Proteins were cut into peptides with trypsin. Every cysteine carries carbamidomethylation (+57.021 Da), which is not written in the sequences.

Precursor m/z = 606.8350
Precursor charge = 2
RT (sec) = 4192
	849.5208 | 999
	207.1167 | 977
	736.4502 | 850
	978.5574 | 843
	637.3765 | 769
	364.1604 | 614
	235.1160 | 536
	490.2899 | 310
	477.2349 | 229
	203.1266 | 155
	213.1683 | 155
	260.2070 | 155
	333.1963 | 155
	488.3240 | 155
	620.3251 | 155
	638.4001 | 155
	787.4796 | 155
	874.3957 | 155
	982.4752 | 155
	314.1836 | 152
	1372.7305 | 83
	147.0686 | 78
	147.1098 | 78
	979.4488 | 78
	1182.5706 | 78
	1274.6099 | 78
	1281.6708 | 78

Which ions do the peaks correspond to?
[(147.11, "y1"), (260.21, "y2"), (490.29, "y4"), (637.38, "y5"), (736.45, "y6"), (849.52, "y7"), (978.56, "y8"), (235.12, "b2"), (364.16, "b3"), (477.23, "b4"), (620.33, "y5-17"), (207.12, "a2")]

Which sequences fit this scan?
#1 SFEIVFMVLK: almost certain, 99%

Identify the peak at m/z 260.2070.
The signal at m/z 260.2070 is annotated y2: the last 2 residues (LK), charge 1+.

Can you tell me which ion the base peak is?
That's y7 at m/z 849.5208, in other words the last 7 residues (IVFMVLK), charge 1+.